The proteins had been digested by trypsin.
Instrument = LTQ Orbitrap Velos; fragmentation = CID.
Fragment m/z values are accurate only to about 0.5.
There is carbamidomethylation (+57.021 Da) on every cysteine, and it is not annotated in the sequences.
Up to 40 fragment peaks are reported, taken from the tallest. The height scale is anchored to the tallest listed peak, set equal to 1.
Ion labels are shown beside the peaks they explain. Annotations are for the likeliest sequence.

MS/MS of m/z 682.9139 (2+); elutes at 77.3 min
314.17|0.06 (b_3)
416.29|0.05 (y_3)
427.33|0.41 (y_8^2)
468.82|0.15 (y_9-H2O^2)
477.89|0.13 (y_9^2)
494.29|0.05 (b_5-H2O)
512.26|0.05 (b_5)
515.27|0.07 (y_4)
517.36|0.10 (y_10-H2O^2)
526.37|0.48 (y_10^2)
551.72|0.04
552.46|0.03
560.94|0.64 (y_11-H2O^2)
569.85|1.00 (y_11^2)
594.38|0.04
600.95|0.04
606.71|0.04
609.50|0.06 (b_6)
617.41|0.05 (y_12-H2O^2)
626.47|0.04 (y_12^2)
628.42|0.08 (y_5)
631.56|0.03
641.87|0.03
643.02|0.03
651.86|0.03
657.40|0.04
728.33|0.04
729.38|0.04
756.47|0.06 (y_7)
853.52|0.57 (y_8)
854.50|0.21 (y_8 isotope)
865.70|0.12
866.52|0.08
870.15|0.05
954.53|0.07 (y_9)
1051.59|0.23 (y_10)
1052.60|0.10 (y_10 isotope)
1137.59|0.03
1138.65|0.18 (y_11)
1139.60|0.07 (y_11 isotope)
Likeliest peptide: ILSPTPGALVQLR, probability 0.99
Formula: C62H109N17O17; Mass error: -4.0 ppm; Matched intensity: 87%; Cleavages seen: 9 of 12; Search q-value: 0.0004; Measured neutral mass: 1363.813 Da; Termini: one end was not made by the enzyme; Stretches of unproven order: G7-A8, Q11-R13